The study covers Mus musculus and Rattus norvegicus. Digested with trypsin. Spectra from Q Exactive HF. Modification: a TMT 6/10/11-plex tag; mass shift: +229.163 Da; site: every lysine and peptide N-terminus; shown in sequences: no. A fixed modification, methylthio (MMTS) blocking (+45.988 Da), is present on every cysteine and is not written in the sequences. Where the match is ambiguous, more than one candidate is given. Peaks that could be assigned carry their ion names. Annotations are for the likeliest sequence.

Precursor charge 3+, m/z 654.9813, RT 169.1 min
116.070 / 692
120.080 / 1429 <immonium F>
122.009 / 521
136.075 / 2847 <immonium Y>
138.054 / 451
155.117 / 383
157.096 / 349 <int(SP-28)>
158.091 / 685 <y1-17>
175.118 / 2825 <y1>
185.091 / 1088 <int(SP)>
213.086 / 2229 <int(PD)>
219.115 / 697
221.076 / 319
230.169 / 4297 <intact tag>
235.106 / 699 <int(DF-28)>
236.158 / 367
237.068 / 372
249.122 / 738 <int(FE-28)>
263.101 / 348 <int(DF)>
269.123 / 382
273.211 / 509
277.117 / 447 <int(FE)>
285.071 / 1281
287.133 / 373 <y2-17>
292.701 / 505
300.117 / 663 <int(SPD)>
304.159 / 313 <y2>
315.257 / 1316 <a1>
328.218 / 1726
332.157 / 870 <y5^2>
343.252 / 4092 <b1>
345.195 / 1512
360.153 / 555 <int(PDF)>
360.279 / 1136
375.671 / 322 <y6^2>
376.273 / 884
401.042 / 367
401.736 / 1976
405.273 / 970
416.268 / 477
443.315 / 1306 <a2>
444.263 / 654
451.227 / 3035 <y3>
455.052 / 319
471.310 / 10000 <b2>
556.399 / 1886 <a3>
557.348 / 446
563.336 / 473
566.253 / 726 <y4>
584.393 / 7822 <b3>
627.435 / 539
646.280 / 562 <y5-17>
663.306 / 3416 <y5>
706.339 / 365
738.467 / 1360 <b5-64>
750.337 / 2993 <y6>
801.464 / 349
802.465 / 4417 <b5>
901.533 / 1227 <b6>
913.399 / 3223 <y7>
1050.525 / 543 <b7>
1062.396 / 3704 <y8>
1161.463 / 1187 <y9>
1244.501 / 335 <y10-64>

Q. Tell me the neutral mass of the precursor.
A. Applying (m/z − 1.00728) × 3 yields 1961.922 Da.

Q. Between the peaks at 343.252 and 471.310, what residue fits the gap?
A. That is a gap of 128.058, so it matches glutamine (Q) (residue mass 128.059).

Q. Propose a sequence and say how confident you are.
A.
* LQLAM(ox)VCYSPDFER: 99%

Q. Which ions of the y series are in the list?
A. y1, y2, y3, y4, y5, y6, y7, y8 and y9.

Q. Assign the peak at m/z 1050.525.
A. The identity of the m/z 1050.525 peak is b7: the first 7 residues (LQLAMVC), charge 1+.

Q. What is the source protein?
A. Glutathione S-transferase Mu 2 (Gstm2, P08010, Rattus norvegicus), residues 109 to 122; number of other genes with the same peptide: 1.

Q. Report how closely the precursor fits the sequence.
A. Theory gives m/z 654.9823; the error is then -1.6 ppm.